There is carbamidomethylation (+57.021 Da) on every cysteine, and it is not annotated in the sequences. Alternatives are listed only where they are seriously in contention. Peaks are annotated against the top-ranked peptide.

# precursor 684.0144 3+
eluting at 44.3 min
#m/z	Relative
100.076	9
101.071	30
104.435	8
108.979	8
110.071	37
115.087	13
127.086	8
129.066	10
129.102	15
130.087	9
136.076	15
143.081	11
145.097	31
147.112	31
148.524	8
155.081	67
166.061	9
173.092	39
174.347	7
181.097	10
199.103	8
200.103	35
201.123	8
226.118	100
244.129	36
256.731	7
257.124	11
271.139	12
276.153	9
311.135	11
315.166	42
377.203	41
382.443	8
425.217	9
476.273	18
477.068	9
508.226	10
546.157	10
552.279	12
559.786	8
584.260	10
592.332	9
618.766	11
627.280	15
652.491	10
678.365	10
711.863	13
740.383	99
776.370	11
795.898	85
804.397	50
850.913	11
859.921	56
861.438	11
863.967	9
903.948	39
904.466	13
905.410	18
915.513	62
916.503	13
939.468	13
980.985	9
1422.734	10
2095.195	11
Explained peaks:
147.112 y1+
276.153 y2+
377.203 y3+
476.273 y4+
915.513 y9+
1422.734 y14+
711.863 y14++
740.383 y15++
804.397 y16++
903.948 y18++
939.468 y19++
173.092 b2+
244.129 b3+
315.166 b4+
129.102 y1-H2O+
130.087 y1-NH3+
795.898 y16-NH3++
859.921 y17-NH3++
980.985 y20-H2O++
155.081 b2-H2O+
226.118 b3-H2O+
425.217 b5-H2O+
145.097 a2+
115.087 int. AA-CO
143.081 int. AA
200.103 int. AQ
201.123 int. VT
257.124 int. QQ
271.139 int. AAQ
101.071 imm(Q)
110.071 imm(H)
Candidate: ATAAQQGGQANHPTAAVVTEK [very strong, 99%]
Modifications: none
Mass error: -1.2 ppm
Share of listed intensity explained: 75%
Bonds covered: 11 of 20
From protein: Signal transducer and activator of transcription 3 (STAT3, P40763)
Neutral mass: 2049.021 Da
Residues the ladder does not order: A1-T2, G8-H12, P13-V17

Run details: The sample was prepared from Homo sapiens. Sample details: material: cultured cells; method: SILAC triplex (light, medium, heavy), Q Exactive HCD DDA; mixed cell types: embryonic stem cells, embryonic stem cell-derived MSC, bone marrow-derived MSC; extract: cytosolic protein fraction; fraction: 8. Peptide fragmentation: HCD.